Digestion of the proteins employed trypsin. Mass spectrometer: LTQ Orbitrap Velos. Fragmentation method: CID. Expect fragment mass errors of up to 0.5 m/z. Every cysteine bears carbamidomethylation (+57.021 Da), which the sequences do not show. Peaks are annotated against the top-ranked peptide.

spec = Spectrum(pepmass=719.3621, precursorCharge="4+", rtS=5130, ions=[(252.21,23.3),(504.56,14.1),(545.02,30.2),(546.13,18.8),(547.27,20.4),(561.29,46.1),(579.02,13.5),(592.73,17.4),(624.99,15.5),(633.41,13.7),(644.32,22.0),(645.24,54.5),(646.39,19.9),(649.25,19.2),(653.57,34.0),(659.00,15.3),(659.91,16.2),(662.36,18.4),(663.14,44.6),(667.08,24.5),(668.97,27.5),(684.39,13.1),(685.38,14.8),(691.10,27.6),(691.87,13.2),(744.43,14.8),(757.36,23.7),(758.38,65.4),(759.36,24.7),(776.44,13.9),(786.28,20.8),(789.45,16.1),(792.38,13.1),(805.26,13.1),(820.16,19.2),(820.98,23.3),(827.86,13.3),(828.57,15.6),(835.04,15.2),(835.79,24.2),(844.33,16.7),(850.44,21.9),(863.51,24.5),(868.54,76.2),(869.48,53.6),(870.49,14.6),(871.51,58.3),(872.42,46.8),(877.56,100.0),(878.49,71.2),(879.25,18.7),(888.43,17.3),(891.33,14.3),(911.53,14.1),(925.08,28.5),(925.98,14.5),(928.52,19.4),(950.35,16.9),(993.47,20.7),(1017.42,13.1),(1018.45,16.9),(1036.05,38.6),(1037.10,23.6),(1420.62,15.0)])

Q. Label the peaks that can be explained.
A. 252.21 [y2] | 561.29 [y9²⁺] | 645.24 [y5] | 646.39 [y5 M+1] | 649.25 [b6-H2O] | 662.36 [y11²⁺] | 667.08 [b6] | 691.10 [y18³⁺] | 758.38 [y6] | 759.36 [y6 M+1] | 776.44 [b14²⁺ or a7] | 786.28 [b7-H2O] | 820.16 [b15²⁺] | 827.86 [y14²⁺] | 863.51 [y15²⁺] | 868.54 [b16-H2O²⁺] | 871.51 [y7] | 877.56 [b16²⁺] | 925.08 [b17-H2O²⁺] | 993.47 [b18-H2O²⁺] | 1036.05 [y18²⁺] | 1420.62 [y12]

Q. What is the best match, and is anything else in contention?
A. ELESAHHPFTAPHPSDIHLLYTEPK[Label:13C(6)15N(2)]
Estimated confidence: 0.99
Alternative assignments: nothing close

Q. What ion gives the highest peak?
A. At m/z 877.56 the ion is b16²⁺, which denotes the first 16 residues (ELESAHHPFTAPHPSD), charge 2+.